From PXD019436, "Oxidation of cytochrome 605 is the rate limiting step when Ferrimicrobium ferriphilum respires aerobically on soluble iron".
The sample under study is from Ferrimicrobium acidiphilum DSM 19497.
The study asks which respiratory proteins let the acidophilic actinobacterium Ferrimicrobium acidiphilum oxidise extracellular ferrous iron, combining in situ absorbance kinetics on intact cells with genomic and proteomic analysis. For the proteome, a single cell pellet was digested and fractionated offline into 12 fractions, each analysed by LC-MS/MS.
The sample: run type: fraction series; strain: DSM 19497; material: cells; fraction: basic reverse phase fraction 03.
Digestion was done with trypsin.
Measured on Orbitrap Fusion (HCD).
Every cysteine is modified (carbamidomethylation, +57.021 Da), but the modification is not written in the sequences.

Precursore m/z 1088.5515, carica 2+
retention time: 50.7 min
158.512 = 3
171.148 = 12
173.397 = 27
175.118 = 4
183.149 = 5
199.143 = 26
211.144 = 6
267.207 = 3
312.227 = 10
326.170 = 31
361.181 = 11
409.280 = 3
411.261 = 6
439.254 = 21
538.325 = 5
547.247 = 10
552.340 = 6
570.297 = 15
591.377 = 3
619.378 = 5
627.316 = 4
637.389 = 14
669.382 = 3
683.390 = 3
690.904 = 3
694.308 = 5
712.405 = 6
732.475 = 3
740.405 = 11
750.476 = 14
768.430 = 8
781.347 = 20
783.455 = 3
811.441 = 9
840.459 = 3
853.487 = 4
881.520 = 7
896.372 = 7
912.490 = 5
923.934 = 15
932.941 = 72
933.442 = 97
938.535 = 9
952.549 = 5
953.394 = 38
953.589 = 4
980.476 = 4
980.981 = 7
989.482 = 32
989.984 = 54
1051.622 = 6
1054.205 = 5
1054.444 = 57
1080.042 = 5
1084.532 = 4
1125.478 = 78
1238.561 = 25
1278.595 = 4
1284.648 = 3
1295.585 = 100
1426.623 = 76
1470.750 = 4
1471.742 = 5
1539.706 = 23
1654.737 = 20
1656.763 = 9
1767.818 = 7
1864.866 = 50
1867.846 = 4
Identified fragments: a2 at 171.148; y1 at 175.118; internal LP-CO at 183.149; b2 at 199.143; internal LP at 211.144; b3 at 312.227; internal PLD at 326.170; y3 at 361.181; b4 at 409.280; internal LPLD at 439.254; y5 at 547.247; internal PLDIM at 570.297; b6-H2O at 619.378; internal PLDIMG at 627.316; b6 at 637.389; y6 at 694.308; b7 at 750.476; y7 at 781.347; b8 at 881.520; y8 at 896.372; y18-H2O^2 at 923.934; y18^2 at 932.941; y18^2 M+1 at 933.442; b9 at 938.535; y9 at 953.394; y19-H2O^2 at 980.476; y19-H2O^2 M+1 at 980.981; y19^2 at 989.482; y19^2 M+1 at 989.984; b10 at 1051.622; y10 at 1054.444; precursor-NH3^2 at 1080.042; y11 at 1125.478; y12 at 1238.561; y13 at 1295.585; y14 at 1426.623; y15 at 1539.706; y16 at 1654.737; y17 at 1767.818; y18 at 1864.866
Peptide: VVLPLDIMGLATGDSFGEGER 0.99
PTMs: none; Chemical formula: C95H154N24O32S; Calculated monoisotopic mass: 2175.0882 Da; Explained intensity: 86%; Protein: Phosphoglycerate kinase (pgk, A0A0D8FUS2); Location: 239-259; Precursor neutral mass: 2175.088 Da; Stretches of unproven order: G17-E18, G19-E20